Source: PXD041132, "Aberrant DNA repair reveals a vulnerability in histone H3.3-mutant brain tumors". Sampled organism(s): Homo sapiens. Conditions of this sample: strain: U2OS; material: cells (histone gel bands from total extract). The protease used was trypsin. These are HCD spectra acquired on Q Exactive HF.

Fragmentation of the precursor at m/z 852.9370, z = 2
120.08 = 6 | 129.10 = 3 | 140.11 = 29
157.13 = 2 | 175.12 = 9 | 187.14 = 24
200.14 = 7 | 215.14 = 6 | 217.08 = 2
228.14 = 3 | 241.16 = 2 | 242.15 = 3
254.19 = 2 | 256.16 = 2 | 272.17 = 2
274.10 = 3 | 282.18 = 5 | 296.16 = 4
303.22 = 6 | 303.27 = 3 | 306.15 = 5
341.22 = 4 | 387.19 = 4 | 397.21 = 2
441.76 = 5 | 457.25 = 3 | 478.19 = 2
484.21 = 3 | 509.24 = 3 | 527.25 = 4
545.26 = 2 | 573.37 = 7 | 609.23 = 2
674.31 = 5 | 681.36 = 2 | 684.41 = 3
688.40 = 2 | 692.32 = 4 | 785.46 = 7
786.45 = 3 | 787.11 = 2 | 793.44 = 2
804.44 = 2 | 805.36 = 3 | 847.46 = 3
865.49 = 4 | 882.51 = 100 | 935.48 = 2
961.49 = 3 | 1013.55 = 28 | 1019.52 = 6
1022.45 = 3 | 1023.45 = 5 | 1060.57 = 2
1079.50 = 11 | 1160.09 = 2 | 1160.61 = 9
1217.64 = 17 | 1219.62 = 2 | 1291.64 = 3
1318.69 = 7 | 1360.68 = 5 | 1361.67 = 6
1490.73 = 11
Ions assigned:
imm. F: 120.08
y1: 175.12
a2: 187.14
b2: 215.14
DT internal: 217.08
GDT internal: 274.10
TGF internal: 306.15
b4: 387.19
PDK(+56.03) internal: 397.21
y7^2: 441.76
b6-H2O: 527.25
b6: 545.26
y4: 573.37
b7-H2O: 674.31
y5: 688.40
b7: 692.32
y6: 785.46
b8-H2O: 805.36
y7-NH3: 865.49
y7: 882.51
y8: 1013.55
y9: 1160.61
y10: 1217.64
y11: 1318.69
y13: 1490.73
Top hit: TLGDTGFMPPDK(+56.03)ITR - 90%
PTMs: propionylation on K12
Chemical formula: C75H121N19O24S
Monoisotopic mass: 1703.8553 Da
Bonds covered: 10 of 14
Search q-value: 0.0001
Protein's organism: Homo sapiens
Residues the ladder does not order: T1-L2, G3-D4, K12-T14